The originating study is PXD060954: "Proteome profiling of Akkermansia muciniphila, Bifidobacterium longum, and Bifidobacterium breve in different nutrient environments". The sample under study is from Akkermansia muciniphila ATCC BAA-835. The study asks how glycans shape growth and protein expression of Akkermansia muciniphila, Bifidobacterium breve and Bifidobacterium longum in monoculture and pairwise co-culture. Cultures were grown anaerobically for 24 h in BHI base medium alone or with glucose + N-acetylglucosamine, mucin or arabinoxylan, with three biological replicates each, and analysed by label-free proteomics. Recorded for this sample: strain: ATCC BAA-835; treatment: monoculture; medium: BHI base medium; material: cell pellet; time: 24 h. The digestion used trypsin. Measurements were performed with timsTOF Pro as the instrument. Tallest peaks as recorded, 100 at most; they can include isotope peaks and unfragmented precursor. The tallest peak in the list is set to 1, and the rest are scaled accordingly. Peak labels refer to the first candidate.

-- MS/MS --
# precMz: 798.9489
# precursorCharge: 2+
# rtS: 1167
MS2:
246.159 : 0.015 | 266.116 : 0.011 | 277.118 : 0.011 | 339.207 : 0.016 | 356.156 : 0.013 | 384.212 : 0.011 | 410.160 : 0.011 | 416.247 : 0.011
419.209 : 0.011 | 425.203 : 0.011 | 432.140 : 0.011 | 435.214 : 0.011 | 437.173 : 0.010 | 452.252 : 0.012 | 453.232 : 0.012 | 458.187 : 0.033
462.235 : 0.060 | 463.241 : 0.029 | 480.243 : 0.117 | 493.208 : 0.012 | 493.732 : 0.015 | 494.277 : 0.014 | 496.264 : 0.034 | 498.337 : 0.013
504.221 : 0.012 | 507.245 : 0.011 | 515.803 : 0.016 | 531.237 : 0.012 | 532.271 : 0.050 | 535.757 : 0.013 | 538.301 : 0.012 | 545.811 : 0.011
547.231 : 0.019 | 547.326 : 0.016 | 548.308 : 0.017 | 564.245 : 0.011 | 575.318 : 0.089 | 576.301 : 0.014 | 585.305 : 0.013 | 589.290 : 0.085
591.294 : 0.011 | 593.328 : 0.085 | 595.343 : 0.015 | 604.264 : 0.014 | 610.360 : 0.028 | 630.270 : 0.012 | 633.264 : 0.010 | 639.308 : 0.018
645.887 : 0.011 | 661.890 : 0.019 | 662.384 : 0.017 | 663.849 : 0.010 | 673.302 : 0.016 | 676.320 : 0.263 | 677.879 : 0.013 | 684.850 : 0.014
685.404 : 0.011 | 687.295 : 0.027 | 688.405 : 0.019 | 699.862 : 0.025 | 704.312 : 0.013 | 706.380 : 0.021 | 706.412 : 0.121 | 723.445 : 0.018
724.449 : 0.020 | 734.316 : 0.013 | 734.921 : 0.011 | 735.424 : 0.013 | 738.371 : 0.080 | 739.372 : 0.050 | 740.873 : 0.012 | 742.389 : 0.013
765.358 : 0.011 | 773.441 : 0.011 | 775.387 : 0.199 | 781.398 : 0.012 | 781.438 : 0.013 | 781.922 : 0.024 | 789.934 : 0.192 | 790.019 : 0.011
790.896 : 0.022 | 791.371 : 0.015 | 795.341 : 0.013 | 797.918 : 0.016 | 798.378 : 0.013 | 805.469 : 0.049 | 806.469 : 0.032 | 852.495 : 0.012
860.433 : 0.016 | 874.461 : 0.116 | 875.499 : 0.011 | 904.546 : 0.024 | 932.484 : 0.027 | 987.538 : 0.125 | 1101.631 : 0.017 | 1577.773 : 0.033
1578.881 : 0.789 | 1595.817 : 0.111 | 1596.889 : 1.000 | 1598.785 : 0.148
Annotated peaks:
435.214,y5
532.271,y6
589.290,y7
676.320,y8
775.387,y9
874.461,y10
987.538,y11
494.277,y11^2
734.921,y16^2
339.207,b3
610.360,b6
723.445,b7
677.879,y15-NH3^2
480.243,b5-NH3
593.328,b6-NH3
706.412,b7-NH3
805.469,b8-NH3
904.546,b9-NH3
789.934,precursor-H2O^2
1596.889,precursor
735.424,y16^2+i
806.469,b8-NH3+i
Top hit: QPLGTLLVVSGPSGSGK [99%]
Formula: C70H121N19O23
Calculated monoisotopic mass: 1595.8883 Da
Precursor mass error: -3.1 ppm
Intensity explained: 52%
Bonds covered: 9 of 16
From protein: Guanylate kinase (Amuc_1489, B2UL38)
Protein positions: 6-22
Neutral mass: 1595.883 Da